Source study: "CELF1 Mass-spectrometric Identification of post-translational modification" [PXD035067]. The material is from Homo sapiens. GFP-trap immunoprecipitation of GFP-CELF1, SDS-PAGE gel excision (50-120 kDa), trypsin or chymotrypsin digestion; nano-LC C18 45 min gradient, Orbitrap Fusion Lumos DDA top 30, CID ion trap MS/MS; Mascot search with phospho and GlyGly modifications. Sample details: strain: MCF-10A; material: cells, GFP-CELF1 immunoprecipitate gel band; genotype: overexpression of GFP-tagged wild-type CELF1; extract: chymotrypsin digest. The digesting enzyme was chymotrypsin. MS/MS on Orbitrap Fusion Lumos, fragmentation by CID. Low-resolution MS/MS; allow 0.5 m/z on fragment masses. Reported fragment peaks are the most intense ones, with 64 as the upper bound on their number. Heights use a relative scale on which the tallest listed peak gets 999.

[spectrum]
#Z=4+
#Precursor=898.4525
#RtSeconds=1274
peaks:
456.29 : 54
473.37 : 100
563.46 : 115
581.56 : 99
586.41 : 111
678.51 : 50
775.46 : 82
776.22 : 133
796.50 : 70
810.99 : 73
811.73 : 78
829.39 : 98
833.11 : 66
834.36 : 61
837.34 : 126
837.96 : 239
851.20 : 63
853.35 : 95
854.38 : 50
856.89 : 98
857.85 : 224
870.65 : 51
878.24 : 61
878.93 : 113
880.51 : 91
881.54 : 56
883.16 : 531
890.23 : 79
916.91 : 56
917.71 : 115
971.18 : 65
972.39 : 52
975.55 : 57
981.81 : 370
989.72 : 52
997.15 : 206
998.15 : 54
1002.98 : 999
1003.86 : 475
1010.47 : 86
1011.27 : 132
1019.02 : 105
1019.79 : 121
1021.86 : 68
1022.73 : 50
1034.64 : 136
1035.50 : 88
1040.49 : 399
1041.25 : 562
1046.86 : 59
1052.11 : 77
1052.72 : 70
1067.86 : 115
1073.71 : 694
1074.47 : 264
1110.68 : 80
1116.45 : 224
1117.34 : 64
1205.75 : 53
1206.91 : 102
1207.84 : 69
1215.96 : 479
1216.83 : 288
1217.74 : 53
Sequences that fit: {"NMKVLPGM(ox)HHPIQMKPADSEKNNAVEDRKLF": "about even, 60%", "NMKVLPGMHHPIQM(ox)KPADSEKNNAVEDRKLF": "less likely, 20%", "NM(ox)KVLPGMHHPIQMKPADSEKNNAVEDRKLF": "less likely, 5%"}
Positional isomers that this scan does not fully resolve.
What each peak is, assuming the first: 456.29: b4-NH3, 473.37: b4, 563.46: y4, 586.41: b5, 678.51: y5, 775.46: y13++, 833.11: y14++, 916.91: y16++, 1002.98: y26+++, 1010.47: b27+++, 1040.49: y27+++, 1073.71: y28+++ or y9-H2O, 1110.68: y19++, 1205.75: y10, 1215.96: y21++